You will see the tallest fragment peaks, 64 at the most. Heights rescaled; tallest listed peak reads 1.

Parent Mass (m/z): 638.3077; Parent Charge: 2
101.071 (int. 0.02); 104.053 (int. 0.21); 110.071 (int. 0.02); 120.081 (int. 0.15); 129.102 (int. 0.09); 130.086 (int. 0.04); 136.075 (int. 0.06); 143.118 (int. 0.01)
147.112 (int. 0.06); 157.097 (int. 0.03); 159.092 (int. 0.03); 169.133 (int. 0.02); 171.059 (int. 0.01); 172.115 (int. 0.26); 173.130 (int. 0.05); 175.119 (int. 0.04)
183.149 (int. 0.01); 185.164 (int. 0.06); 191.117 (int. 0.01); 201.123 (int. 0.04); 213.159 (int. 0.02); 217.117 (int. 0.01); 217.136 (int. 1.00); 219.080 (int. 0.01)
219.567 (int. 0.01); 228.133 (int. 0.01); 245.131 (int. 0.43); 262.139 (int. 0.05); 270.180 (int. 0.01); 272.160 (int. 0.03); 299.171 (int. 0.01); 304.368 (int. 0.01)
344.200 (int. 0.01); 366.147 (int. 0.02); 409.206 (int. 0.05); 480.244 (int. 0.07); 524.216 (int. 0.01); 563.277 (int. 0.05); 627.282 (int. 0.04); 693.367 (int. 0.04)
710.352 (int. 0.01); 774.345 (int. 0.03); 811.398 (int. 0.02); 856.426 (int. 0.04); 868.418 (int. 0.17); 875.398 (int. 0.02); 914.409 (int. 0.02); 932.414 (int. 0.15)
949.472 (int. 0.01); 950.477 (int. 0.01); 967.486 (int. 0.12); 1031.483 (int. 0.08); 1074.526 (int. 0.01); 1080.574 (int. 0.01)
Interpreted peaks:
ion	m/z
y1 +K	147.11
y2 +D	262.14
y3 +F	409.21
y4 +A	480.24
y5 +M(+15.99)	627.28
y6 +F	774.35
y7 +T	875.40
y8 +G	932.41
y9 +V	1031.48
b2 +ML	245.13
b3 +V	344.20
y1-H2O	129.10
y1-NH3	130.09
y5-CH4SO	563.28
y6-CH4SO	710.35
y7-CH4SO	811.40
y8-CH4SO	868.42
y8-H2O	914.41
y9-CH4SO	967.49
y10-CH4SO	1080.57
b9-CH4SO	950.48
a2	217.14
internal VG	157.10
internal LV-CO	185.16
internal LV	213.16
internal M(+15.99)A	219.08
internal LVG	270.18
internal FM(+15.99)A	366.15
imm. M	104.05
imm. F	120.08
Assignment: MLVGTFM(+15.99)AFDK
Assignment confidence: 0.99
Competing matches: none
Modified residues: oxidation on M7 | Theoretical neutral mass: 1274.6039 Da | Matched intensity: 80% | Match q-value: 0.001 | Residues whose order the peaks leave open: M1-L2

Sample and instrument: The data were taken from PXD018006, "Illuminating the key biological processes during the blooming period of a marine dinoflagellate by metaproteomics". Biological source: Prorocentrum donghaiense. Experimental condition: material: cells (field phytoplankton); setting: coastal sea, dinoflagellate bloom area; extract: tryptic peptides, high-pH reversed-phase fraction. The protein sample was treated with trypsin for digestion. Fragmentation by HCD; spectra measured on Q Exactive HF.